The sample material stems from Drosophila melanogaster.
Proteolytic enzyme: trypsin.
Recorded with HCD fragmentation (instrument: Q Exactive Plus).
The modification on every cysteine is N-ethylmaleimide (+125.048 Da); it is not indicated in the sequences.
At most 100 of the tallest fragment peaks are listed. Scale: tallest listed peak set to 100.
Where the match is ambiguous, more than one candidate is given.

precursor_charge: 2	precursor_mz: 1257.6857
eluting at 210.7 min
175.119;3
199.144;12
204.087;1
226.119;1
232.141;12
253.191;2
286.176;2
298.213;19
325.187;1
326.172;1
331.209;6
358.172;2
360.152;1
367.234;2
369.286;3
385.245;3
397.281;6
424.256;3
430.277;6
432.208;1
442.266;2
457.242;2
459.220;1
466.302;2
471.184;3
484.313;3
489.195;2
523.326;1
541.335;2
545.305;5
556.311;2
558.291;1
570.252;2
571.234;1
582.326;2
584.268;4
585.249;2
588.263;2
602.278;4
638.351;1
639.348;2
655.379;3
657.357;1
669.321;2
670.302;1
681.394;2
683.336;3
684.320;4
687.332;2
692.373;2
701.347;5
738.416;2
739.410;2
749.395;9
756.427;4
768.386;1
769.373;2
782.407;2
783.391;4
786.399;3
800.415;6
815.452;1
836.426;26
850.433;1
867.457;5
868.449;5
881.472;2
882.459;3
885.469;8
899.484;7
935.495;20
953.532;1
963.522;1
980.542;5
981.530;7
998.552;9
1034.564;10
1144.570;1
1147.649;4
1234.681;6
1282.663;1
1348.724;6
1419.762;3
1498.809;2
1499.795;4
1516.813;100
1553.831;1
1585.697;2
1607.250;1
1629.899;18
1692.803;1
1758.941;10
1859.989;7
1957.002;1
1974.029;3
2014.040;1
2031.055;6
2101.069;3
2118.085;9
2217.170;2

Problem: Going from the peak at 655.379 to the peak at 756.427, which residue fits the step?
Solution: The peaks are 101.048 apart, matching threonine (T) with residue mass 101.048.

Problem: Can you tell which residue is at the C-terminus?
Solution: R = arginine.

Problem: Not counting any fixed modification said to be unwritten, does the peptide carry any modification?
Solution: No, there is none to report.

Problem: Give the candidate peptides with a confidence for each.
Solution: VVVVSGNTELPANSLVVSGFDVVGR
Match probability: 0.99
Lower-ranked matches: nothing close

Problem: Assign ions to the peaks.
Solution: 175.119 = y1, 199.144 = b2, 232.141 = y2, 286.176 = internal VVS, 298.213 = b3, 331.209 = y3, 358.172 = internal VSGN, 360.152 = internal SGNT, 369.286 = a4, 385.245 = internal VVVS, 397.281 = b4, 430.277 = y4, 466.302 = b5-H2O, 484.313 = b5, 523.326 = b6-H2O, 541.335 = b6, 545.305 = y5, 582.326 = internal PANSLV, 638.351 = b7-NH3, 655.379 = b7, 692.373 = y6, 738.416 = b8-H2O, 749.395 = y7, 756.427 = b8, 815.452 = y16++, 836.426 = y8, 867.457 = b9-H2O, 868.449 = b9-NH3, 885.469 = b9, 935.495 = y9, 980.542 = b10-H2O, 981.530 = b10-NH3, 998.552 = b10, 1034.564 = y10, 1147.649 = y11, 1234.681 = y12, 1348.724 = y13, 1419.762 = y14, 1498.809 = y15-H2O, 1499.795 = y15-NH3, 1516.813 = y15, 1629.899 = y16, 1758.941 = y17, 1859.989 = y18, 1957.002 = y19-NH3, 1974.029 = y19, 2014.040 = y20-NH3, 2031.055 = y20, 2101.069 = y21-NH3, 2118.085 = y21, 2217.170 = y22

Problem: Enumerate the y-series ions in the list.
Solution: y1, y2, y3, y4, y5, y6, y7, y8, y9, y10, y11, y12, y13, y14, y15, y16, y17, y18, y19, y20, y21 and y22.

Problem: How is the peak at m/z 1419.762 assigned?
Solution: Ion y14 is the peak at m/z 1419.762: the last 14 residues (ANSLVVSGFDVVGR), charge 1+.

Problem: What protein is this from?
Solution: FI04003p (CG1371-RA, B9EQR0), residues 187 to 211 (not unique: other genes encoding it, 2).

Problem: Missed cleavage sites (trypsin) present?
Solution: Missed cleavages: none.